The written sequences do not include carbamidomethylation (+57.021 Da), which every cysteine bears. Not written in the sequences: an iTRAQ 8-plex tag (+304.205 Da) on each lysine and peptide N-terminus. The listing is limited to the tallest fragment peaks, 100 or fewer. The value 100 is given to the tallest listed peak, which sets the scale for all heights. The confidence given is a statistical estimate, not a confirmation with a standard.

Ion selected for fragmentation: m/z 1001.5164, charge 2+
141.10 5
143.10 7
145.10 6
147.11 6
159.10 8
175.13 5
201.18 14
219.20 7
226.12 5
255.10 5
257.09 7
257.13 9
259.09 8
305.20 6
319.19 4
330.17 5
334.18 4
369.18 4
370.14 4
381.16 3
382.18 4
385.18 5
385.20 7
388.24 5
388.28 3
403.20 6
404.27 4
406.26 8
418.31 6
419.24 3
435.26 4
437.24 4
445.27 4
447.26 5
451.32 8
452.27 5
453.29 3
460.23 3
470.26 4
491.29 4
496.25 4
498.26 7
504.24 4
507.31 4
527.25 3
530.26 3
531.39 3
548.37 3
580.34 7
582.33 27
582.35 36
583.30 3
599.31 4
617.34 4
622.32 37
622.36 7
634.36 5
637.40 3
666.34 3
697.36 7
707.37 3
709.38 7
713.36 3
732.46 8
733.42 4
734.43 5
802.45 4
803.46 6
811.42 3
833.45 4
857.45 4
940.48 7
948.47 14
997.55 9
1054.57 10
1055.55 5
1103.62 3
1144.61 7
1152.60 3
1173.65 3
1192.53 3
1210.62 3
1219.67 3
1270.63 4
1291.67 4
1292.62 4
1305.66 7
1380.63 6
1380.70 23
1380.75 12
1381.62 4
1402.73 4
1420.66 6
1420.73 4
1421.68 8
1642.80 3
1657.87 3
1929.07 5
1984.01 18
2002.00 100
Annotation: 435.26 -> y3+ +FLR; 582.33 -> y4+ +F; 697.36 -> y5+ +N[+0.9840]; 1054.57 -> y8+ +IML; 1380.70 -> y11+ +PND; 406.26 -> b1+ +T; 507.31 -> b2+ +T; 622.32 -> b3+ +D; 833.45 -> b5+ +PN; 948.47 -> b6+ +D; 1305.66 -> b9+ +IML; 1420.66 -> b10+ +N[+0.9840]
Interpretation: TTDPNDIMLN[+0.9840]FFLR (50%); TTDPNDIMLN[+0.9840]FFIR (50%)
Mass alone cannot separate the I and L versions.
Precursor neutral mass: 2001.018 Da

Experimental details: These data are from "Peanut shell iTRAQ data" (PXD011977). The origin of the sample is Arachis hypogaea. iTRAQ-labelled peptides pooled, fractionated by high-pH (pH 9.8) reversed-phase HPLC on a Prominence system, fractions analysed on a TripleTOF 5600. Recorded for this sample: run type: fraction series; material: shell; extract: high-pH reversed-phase peptide fraction; itraq channels: mixed treatment conditions. Proteolytic enzyme: trypsin. Measurements were performed with TripleTOF 5600 as the instrument.